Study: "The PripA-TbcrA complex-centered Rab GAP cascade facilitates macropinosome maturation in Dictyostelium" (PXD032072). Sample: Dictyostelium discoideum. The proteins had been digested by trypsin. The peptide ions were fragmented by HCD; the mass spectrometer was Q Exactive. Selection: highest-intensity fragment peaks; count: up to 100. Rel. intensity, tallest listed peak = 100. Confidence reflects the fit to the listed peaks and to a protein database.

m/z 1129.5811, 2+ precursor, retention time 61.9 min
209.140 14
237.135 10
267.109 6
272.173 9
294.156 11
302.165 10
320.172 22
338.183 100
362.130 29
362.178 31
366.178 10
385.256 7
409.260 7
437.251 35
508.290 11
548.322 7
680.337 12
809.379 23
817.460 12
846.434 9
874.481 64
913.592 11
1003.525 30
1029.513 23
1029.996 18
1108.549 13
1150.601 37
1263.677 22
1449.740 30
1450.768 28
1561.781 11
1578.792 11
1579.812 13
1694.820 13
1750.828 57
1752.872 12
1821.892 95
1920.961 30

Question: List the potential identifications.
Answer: VTHVAGDEWLFEGPATYLPR
Posterior probability: 99%

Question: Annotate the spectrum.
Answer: b3 338.18 | y16 1821.89 | y8 874.48 | y15 1750.83 | y10 1150.60 | b4 437.25 | y17 1920.96 | y12 1449.74 | y9 1003.53 | b8 809.38 | y18^2+ 1029.51 | y11 1263.68 | b3-H2O 320.17 | int. HV-CO 209.14 | b10 1108.55 | y7 817.46 | b7 680.34 | y13-NH3 1561.78 | b5 508.29 | y13 1578.79 | int. HV 237.14 | y2 272.17 | y3 385.26 | a4 409.26 | y4 548.32

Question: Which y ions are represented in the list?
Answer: y2, y3, y4, y7, y8, y9, y10, y11, y12, y13, y15, y16, y17 and y18.

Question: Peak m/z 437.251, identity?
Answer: The peak at m/z 437.251 belongs to b4, i.e. the first 4 residues (VTHV), charge 1+.

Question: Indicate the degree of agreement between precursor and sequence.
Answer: We calculate m/z 1129.5657, so the error is +13.7 ppm.